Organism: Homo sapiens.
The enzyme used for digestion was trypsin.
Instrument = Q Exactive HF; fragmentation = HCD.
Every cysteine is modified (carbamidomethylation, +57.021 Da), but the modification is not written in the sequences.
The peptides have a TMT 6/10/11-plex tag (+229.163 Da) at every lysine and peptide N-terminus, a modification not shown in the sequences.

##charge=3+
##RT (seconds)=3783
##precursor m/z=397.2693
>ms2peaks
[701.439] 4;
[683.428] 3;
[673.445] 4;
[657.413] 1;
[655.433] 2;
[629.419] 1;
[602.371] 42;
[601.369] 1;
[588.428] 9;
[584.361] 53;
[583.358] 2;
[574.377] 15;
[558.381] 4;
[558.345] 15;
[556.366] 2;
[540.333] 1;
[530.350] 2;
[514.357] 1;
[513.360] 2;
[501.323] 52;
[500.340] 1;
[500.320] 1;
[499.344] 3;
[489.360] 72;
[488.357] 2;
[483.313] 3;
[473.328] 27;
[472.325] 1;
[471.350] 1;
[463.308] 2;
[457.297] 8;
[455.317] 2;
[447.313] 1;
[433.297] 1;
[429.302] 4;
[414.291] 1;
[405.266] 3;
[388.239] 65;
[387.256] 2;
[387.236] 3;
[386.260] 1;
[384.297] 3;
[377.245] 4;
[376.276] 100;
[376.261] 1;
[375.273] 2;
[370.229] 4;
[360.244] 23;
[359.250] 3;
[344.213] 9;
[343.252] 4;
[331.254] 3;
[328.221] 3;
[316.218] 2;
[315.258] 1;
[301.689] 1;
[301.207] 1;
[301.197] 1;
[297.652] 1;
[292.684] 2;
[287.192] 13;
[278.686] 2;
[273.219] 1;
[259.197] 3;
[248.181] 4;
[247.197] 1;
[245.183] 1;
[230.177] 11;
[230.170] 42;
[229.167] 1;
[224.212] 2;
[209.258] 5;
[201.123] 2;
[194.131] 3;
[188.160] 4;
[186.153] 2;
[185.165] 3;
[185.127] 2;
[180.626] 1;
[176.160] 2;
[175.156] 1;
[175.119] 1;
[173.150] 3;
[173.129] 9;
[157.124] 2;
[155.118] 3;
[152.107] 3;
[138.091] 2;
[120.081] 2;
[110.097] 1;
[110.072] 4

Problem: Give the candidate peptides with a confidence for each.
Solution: GTLTVLK - 0.99

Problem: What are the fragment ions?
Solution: {"376.276": "y1+", "489.360": "y2+", "245.183": "y2++", "588.428": "y3+", "287.192": "b1+", "388.239": "b2+", "501.323": "b3+", "602.371": "b4+", "701.439": "b5+", "359.250": "y1-NH3+", "471.350": "y2-H2O+", "370.229": "b2-H2O+", "483.313": "b3-H2O+", "584.361": "b4-H2O+", "683.428": "b5-H2O+", "259.197": "a1+", "360.244": "a2+", "473.328": "a3+", "574.377": "a4+", "673.445": "a5+", "173.129": "internal TV-CO", "201.123": "internal TV", "230.170": "cleaved tag"}

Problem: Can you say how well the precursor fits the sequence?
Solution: The calculated value is m/z 397.2689, and the resulting error is +1.1 ppm.

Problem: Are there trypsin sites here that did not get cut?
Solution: There are none.